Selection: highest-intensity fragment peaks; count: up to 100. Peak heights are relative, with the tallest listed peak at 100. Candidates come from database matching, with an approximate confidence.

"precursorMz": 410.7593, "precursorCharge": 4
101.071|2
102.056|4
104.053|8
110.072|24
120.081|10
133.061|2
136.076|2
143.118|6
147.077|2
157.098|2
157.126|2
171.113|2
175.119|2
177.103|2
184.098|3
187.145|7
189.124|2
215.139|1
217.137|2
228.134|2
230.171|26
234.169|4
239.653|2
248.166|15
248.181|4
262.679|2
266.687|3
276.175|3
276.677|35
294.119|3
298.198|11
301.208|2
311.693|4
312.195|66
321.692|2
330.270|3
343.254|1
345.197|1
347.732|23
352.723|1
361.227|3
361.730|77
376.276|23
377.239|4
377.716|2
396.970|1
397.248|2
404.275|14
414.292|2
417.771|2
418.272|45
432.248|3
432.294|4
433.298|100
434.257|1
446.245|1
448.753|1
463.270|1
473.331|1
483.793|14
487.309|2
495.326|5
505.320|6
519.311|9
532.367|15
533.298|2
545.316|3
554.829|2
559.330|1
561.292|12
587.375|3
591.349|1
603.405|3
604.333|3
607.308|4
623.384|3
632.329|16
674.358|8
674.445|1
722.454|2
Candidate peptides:
1. [TMT6plex]-KHGAVIMAAVGK[TMT6plex]: likely
2. K[TMT6plex]HGAVIMAAVGK[TMT6plex]: long shot
Protein match: Hemoglobin subunit alpha-B (LOC109201896, A0A669CKH1)
Fragment ions (first sequence): 104.053 (immonium M) | 110.072 (immonium H) | 143.118 (int AV-CO) | 157.098 (int VG) | 171.113 (int AV) | 228.134 (int GAV) | 230.171 (whole tag) | 239.653 (b2-NH3++) | 248.166 (b2++) | 266.687 (y3++) | 276.677 (b3++) | 312.195 (b4++) | 330.270 (a1+) | 352.723 (b5-H2O++) | 361.730 (b5++) | 376.276 (y1+) | 418.272 (b6++) | 433.298 (y2+) | 483.793 (b7++) | 495.326 (b2+) | 519.311 (b8++) | 532.367 (y3+) | 554.829 (b9++) | 603.405 (y4+) | 623.384 (b4+) | 674.445 (y5+) | 722.454 (b5+)

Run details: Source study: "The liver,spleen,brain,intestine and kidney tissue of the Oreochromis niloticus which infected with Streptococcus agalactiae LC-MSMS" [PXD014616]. Species: Oreochromis niloticus niloticus. Sample conditions: fraction: 5. Digested with trypsin. MS instrument: Q Exactive | fragmentation: HCD.